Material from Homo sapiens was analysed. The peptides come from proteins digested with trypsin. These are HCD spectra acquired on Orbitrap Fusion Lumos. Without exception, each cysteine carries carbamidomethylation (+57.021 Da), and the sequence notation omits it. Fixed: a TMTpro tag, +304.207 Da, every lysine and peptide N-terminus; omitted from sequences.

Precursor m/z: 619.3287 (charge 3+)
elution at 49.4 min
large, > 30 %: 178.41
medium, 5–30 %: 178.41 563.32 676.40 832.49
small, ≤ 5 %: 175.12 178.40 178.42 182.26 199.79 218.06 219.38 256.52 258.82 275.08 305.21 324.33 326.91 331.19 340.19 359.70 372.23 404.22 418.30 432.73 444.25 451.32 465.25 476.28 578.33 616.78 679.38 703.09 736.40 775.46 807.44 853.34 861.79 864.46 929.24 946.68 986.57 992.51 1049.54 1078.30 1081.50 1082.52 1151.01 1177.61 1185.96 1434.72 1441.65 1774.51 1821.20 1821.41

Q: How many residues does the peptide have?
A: The peptide is 15 residues long.

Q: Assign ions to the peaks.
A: 175.12 y1; 275.08 internal-GCG; 305.21 intact tag; 372.23 y3-NH3; 465.25 b1; 476.28 y4; 563.32 y5; 578.33 b2; 676.40 y6; 679.38 b3; 736.40 b4; 775.46 y7; 807.44 b5; 832.49 y8; 864.46 b6; 992.51 y9; 1049.54 y10; 1081.50 b8; 1177.61 y12

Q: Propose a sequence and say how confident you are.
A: CLTGAGCGVLSSTLR
Match probability: 0.99